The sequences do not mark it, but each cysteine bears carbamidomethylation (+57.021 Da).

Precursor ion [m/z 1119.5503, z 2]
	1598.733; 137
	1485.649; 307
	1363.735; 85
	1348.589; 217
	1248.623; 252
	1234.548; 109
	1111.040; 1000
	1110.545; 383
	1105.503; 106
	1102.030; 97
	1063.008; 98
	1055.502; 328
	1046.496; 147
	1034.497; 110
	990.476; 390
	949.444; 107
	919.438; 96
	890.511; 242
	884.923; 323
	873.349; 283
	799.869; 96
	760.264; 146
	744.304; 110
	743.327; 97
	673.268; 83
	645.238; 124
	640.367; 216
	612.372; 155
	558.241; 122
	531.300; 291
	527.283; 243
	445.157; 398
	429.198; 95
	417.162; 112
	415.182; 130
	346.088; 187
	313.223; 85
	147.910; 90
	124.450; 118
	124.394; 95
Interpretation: IGGIEGLLHNEDASWDRNNK
Confidence: almost certain
Mods: none | Monoisotopic mass: 2237.0825 Da | Mass error: +1.6 ppm | Backbone bonds with an ion: 14 of 19 | Order not fixed by the main ion series: G3-I4, S14-D16, R17-N19
What each peak is: precursor-17^2 at 1111.040 | y8 at 990.476 | precursor-18^2 at 1110.545 | y15^2 at 884.923 | y12 at 1485.649 | y4 at 531.300 | b12 at 1248.623 | b6 at 527.283 | b9 at 890.511 | y11 at 1348.589 | b7 at 640.367 | a7 at 612.372 | b19^2 at 1046.496 | y13 at 1598.733 | y18^2 at 1034.497 | y10 at 1234.548 | y16^2 at 949.444 | y9 at 1105.503 | y19^2 at 1063.008 | y12^2 at 743.327 | y13^2 at 799.869 | y7 at 919.438

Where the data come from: Species listed for the study: Sulfurospirillum multivorans and Sulfurospirillum cavolei NBRC 109482. Cells lysed by bead mill; crude extract run briefly into SDS gel, band excised, reduced, alkylated, trypsin digested, ZipTip desalted; nano-LC C18 90 min gradient, Orbitrap Fusion DDA with HCD. Experimental condition: material: cells; extract: crude extract, short SDS gel cleanup. Proteolysis was carried out with trypsin. Acquisition details: instrument Orbitrap Fusion, fragmentation HCD.